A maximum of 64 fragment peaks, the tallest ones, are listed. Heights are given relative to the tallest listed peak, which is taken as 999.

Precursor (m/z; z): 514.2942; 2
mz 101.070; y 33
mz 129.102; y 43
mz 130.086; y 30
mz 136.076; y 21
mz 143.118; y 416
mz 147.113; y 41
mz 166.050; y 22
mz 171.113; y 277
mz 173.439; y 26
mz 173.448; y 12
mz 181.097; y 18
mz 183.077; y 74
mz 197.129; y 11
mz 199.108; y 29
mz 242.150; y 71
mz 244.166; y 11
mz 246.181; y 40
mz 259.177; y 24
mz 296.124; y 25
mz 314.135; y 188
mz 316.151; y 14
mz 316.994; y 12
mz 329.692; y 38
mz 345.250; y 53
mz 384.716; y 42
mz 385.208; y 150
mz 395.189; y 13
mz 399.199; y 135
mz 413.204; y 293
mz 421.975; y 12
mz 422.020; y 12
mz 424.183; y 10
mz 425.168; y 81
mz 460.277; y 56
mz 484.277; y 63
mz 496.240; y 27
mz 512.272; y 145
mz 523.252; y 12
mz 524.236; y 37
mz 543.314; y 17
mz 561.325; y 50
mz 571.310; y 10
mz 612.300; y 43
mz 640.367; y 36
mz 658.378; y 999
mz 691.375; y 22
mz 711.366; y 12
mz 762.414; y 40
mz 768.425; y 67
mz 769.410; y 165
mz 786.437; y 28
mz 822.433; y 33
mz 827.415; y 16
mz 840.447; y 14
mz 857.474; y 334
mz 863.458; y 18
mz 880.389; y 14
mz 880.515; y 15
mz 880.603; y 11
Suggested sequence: AVAQPTDVVK
Match probability: 99%
Mods: none
Error: +2.8 ppm
Matched intensity: 82%
Protein: Dicarboxylate carrier SLC25A8 (UCP2, P55851)
Protein positions: 132-141
Stretches of unproven order: A1-V2
Explained peaks:
101.070	Imm-Q
129.102	y1-H2O
130.086	y1-NH3
143.118	a2
147.113	y1
171.113	b2
181.097	int. PT-H2O
199.108	int. PT
242.150	b3
246.181	y2
296.124	int. PTD-H2O
314.135	int. PTD
316.151	int. TDV
329.692	y6++
345.250	y3
384.716	y7-H2O++
385.208	y7-NH3++
413.204	int. PTDV
460.277	y4
512.272	int. PTDVV
543.314	y5-H2O
561.325	y5
640.367	y6-H2O
658.378	y6
768.425	y7-H2O
769.410	y7-NH3
786.437	y7
840.447	y8-NH3
857.474	y8
863.458	b9-H2O

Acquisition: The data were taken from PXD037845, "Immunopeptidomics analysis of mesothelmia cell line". The sample material stems from Homo sapiens. HLA class I immunopeptidome of a patient-derived epithelioid mesothelioma cell line, explored to find candidate tumor antigens (cancer testis antigens, endogenous retrovirus-derived and modified peptides) for vaccines. HLA-I peptides were immunoprecipitated from one cell line and fractionated into 10 pooled RP-HPLC fractions, each analysed by LC-MS/MS. No protease digestion was performed before the peptides were measured. Acquisition was done on Orbitrap Fusion.